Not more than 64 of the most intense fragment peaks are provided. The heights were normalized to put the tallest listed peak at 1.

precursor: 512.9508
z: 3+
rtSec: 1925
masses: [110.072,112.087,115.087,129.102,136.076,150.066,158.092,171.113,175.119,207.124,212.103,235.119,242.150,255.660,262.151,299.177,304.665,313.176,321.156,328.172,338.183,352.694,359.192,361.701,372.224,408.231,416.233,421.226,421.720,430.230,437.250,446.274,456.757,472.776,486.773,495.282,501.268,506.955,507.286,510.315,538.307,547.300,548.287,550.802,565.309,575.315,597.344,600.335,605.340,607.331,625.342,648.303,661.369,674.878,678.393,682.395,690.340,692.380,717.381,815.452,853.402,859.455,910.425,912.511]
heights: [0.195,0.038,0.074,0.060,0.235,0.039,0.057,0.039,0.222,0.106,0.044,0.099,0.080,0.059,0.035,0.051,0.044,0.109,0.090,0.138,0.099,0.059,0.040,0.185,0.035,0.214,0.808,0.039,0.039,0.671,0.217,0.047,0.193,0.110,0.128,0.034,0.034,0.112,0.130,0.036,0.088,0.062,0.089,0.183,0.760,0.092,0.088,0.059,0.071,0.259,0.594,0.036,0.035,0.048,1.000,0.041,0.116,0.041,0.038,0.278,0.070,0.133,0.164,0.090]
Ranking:
  GNRPLSPHLQVYR [very strong, 99%]
Calculated monoisotopic mass: 1535.8321 Da; Cleavages seen: 9 of 12; From protein: Succinate dehydrogenase cytochrome b556 subunit (sdhC, Q59659); Order taken from the database: G1-R3, P4-L5
Explained peaks: {"110.072": "immonium H", "112.087": "immonium R-NH3", "136.076": "immonium Y", "158.092": "y1-NH3", "175.119": "y1", "207.124": "int PH-CO", "235.119": "int PH", "242.150": "int LQ", "304.665": "b6-NH3++", "313.176": "b6++", "321.156": "y2-NH3", "328.172": "b3", "338.183": "y2", "352.694": "b7-H2O++", "361.701": "b7++", "408.231": "y6++", "421.226": "b8-H2O++", "421.720": "b8-NH3++", "430.230": "b8++", "437.250": "y3", "456.757": "y7++", "486.773": "b9++", "510.315": "a5", "538.307": "b5", "547.300": "y4-H2O", "548.287": "y4-NH3", "550.802": "b10++", "565.309": "y4", "597.344": "a6", "600.335": "b11++", "605.340": "y10++", "607.331": "b6-H2O", "625.342": "b6", "661.369": "y5-NH3", "674.878": "y11-NH3++", "678.393": "y5", "815.452": "y6", "859.455": "b8", "912.511": "y7"}

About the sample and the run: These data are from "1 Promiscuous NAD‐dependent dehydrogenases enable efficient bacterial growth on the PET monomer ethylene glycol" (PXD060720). Species sampled: Paracoccus denitrificans SD1. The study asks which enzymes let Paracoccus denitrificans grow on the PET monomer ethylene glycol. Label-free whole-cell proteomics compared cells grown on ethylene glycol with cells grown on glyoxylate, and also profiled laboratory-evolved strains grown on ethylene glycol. Sample details: material: cells. Protease: trypsin. Which instrument and fragmentation? Orbitrap Exploris 480 and HCD.